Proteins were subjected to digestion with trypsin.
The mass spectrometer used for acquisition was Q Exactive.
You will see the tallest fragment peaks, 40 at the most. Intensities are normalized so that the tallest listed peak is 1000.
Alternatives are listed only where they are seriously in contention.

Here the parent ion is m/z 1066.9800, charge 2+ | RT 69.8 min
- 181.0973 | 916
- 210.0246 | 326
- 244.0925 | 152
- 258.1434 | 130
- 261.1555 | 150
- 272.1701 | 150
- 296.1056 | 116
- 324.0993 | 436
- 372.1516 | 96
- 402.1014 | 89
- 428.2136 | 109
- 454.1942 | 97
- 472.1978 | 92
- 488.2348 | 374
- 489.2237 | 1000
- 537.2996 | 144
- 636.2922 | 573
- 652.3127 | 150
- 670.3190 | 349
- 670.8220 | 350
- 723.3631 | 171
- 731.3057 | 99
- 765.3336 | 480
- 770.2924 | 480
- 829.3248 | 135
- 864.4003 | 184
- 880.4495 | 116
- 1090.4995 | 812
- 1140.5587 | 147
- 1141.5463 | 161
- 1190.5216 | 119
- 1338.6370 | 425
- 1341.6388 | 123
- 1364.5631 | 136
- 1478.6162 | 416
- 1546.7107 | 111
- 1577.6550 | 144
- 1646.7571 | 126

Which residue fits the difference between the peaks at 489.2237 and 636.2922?
Observed difference: 147.0685. Matching residue: phenylalanine (F). Residue mass: 147.0684.

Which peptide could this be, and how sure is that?
LAQDQVNC[Carbamidomethyl]NPEVEFPC[Carbamidomethyl]GR
Estimated probability: 99%

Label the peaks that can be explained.
489.2237 (y4), 1090.4995 (y9), 636.2922 (y5), 765.3336 (y6), 1478.6162 (y12), 864.4003 (y7), 1364.5631 (y11), 428.2136 (b4), 372.1516 (internal QDQ), 472.1978 (y4-17)

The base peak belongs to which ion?
The identity of the m/z 489.2237 peak is y4: the last 4 residues (PCGR), charge 1+.